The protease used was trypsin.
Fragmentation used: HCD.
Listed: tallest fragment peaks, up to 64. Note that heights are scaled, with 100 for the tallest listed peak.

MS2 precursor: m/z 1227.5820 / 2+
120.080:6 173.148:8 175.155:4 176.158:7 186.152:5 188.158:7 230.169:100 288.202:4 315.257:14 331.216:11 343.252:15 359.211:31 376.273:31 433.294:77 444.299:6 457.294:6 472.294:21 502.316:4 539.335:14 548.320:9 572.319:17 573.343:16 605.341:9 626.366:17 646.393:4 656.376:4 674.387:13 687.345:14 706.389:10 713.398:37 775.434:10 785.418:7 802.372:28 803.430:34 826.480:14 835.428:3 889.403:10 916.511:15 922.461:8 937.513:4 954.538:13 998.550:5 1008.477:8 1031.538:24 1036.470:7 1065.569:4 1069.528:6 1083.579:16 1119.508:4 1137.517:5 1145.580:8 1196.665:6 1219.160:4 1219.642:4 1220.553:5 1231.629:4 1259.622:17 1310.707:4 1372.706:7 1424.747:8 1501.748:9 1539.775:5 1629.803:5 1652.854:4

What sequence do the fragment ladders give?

A precursor at m/z 1227.5820 with charge 2+ means a neutral mass of 2453.149 Da.

Series: y; read from: C-terminus; start: water plus a proton (19.018):
y1 376.273: +357.255 = K(+229.16)
y2 433.294: +57.021 = G
y3 548.320: +115.026 = a mass that would fit D
y4 605.341: +57.021 = G
y5 706.389: +101.048 = T
y6 835.428: +129.039 = E
y7 922.461: +87.033 = S
y8 1069.528: +147.067 = F
What remains between the final y ion and the whole peptide (MH+)? 1384.63 = an unresolved gap

b series, read from the N-terminus, beginning at a proton (1.007):
b1 343.252: +342.245 = L/I with the terminal +229.16
b2 457.294: +114.042 = N
b3 572.319: +115.025 = D
b4 687.345: +115.026 = D
b5 802.372: +115.027 = D
b6 889.403: +87.031 = S
b7 1036.470: +147.067 = F
b8 1137.517: +101.047 = T

Across the two ladders, b 1137.517 to the complement of y 1069.528: 248.12 = a mass that would fit F + T

Sequence with mass gaps: [TMT6plex]-LNDDDSFT{248.12}FSETG{115.026}GK[TMT6plex]. I and L are not distinguished.

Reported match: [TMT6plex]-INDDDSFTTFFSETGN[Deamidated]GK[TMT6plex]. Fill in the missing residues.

248.12 Da is TF, whose residues add up to 248.116.
115.026 Da is N[Deamidated], whose residues add up to 115.027.
Peptide mass: 2453.164 Da (calculated).

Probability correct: 99%
Identified fragments: 376.27 y1, 433.29 y2, 548.32 y3, 605.34 y4, 706.39 y5, 835.43 y6, 922.46 y7, 1069.53 y8, 343.25 b1, 457.29 b2, 572.32 b3, 687.35 b4, 802.37 b5, 889.40 b6, 1036.47 b7, 1137.52 b8, 1119.51 b8-H2O, 1220.55 b9-H2O, 315.26 a1, 1008.48 a7, 120.08 F immonium, 230.17 tag ion